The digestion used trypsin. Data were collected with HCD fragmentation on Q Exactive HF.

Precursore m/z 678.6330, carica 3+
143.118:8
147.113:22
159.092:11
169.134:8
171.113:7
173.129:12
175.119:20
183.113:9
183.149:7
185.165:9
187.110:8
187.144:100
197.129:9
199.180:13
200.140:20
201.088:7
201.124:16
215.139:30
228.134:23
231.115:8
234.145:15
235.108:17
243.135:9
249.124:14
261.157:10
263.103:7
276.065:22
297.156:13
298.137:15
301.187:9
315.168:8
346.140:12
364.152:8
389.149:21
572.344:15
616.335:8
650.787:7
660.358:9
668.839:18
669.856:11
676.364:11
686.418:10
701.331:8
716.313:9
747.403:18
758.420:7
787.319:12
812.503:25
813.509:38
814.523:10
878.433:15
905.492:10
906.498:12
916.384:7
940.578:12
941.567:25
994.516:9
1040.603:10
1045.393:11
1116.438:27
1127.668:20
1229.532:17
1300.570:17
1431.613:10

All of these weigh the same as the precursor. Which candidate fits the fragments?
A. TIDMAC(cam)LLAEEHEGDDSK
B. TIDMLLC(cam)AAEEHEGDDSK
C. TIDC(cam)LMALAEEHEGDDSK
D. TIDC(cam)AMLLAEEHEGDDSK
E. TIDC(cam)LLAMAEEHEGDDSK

Final answer: C, TIDC(cam)LMALAEEHEGDDSK.

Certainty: near certain
Ion assignments: y1 at 147.113, y2 at 234.145, y7 at 787.319, y9 at 1045.393, y10 at 1116.438, y11 at 1229.532, y12 at 1300.570, y12++ at 650.787, y13 at 1431.613, y13++ at 716.313, b2 at 215.139, b2-H2O at 197.129, a2 at 187.144, internal IDC(cam) at 389.149